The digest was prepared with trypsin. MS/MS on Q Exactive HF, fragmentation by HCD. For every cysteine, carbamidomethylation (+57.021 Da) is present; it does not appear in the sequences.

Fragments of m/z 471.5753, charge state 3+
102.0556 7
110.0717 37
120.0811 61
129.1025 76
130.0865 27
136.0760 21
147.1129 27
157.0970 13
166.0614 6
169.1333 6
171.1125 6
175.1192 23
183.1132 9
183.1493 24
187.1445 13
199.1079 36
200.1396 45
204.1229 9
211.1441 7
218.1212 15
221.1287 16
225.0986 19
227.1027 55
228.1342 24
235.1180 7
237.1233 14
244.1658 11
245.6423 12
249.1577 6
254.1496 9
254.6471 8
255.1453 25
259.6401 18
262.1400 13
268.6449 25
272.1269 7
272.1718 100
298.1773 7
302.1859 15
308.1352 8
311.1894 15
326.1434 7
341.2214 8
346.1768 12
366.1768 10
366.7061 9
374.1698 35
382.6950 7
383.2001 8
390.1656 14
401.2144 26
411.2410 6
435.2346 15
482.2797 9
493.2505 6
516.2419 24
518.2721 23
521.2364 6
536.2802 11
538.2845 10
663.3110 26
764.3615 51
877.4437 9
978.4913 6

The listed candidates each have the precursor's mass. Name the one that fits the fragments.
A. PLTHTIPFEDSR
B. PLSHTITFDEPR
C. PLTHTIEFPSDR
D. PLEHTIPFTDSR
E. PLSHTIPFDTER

Option: B; peptide: PLSHTITFDEPR.

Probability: 90%
Ion assignments: y2 (272.1718), Imm-F (120.0811), EP internal (227.1027), y6 (764.3615), Imm-H (110.0717), EP-28 internal (199.1079), y6-17^2+ (374.1698), y3 (401.2144), y5 (663.3110), y2-17 (255.1453), b5^2+ (268.6449), a2 (183.1493), y4 (516.2419), y1 (175.1192), b5-18 (518.2721), SH internal (225.0986), b5-18^2+ (259.6401), b4 (435.2346), b4^2+ (218.1212), b5 (536.2802), y7 (877.4437), b7-18^2+ (366.7061), y3-18 (383.2001), SHT-18 internal (308.1352), b3 (298.1773), SHT internal (326.1434), Imm-E (102.0556), b2 (211.1441), y8 (978.4913)